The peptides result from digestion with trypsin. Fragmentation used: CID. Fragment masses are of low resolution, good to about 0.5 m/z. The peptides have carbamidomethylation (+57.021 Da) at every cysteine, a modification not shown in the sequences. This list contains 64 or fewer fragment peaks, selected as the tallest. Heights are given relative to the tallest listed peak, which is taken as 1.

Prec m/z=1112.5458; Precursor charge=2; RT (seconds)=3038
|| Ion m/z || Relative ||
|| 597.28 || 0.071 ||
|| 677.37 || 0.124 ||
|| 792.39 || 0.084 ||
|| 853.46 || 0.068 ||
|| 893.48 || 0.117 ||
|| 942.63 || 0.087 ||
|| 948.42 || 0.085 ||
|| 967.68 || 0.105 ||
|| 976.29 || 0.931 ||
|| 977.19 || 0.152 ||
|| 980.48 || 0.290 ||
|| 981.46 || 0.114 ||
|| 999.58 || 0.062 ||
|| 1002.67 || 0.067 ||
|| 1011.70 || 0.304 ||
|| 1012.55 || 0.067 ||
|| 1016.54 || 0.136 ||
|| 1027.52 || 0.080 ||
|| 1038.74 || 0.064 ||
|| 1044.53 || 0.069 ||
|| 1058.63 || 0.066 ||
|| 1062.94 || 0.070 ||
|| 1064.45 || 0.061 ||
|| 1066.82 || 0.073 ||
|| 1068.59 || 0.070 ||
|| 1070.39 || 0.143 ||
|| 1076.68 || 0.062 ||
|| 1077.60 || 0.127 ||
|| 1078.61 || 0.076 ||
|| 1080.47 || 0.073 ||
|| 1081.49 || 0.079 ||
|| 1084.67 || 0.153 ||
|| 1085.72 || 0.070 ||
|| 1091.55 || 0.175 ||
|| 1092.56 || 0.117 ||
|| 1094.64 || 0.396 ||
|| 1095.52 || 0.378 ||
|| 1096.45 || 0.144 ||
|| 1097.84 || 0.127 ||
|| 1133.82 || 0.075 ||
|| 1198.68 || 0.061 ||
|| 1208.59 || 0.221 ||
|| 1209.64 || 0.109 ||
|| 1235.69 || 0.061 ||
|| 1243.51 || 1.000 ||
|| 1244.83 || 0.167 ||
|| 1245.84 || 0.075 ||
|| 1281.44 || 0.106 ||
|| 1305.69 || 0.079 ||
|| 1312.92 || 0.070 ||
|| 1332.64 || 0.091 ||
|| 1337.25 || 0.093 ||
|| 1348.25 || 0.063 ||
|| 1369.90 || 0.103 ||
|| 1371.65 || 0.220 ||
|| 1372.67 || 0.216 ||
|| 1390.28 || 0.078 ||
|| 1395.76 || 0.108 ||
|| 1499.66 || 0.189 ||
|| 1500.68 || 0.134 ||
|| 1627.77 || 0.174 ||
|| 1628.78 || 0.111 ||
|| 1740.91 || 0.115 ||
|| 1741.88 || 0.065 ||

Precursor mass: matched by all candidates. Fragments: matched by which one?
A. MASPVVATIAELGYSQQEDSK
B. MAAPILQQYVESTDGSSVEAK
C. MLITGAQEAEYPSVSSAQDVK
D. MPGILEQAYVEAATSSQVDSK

Choice B (MAAPILQQYVESTDGSSVEAK).

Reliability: 0.99
Fragment matches:
| m/z | ion |
|---|---|
| 597.28 | b6 |
| 677.37 | y7 |
| 792.39 | y8 |
| 853.46 | b8 |
| 893.48 | y9 |
| 976.29 | y18++ |
| 980.48 | y10 |
| 981.46 | y10 isotope |
| 999.58 | b9-NH3 |
| 1002.67 | y19-H2O++ |
| 1011.70 | y19++ |
| 1016.54 | b9 |
| 1091.55 | y11-H2O |
| 1092.56 | y11-H2O isotope |
| 1208.59 | y12 |
| 1209.64 | y12 isotope |
| 1371.65 | y13 |
| 1372.67 | y13 isotope |
| 1499.66 | y14 |
| 1500.68 | y14 isotope |
| 1627.77 | y15 |
| 1628.78 | y15 isotope |
| 1740.91 | y16 |
| 1741.88 | y16 isotope |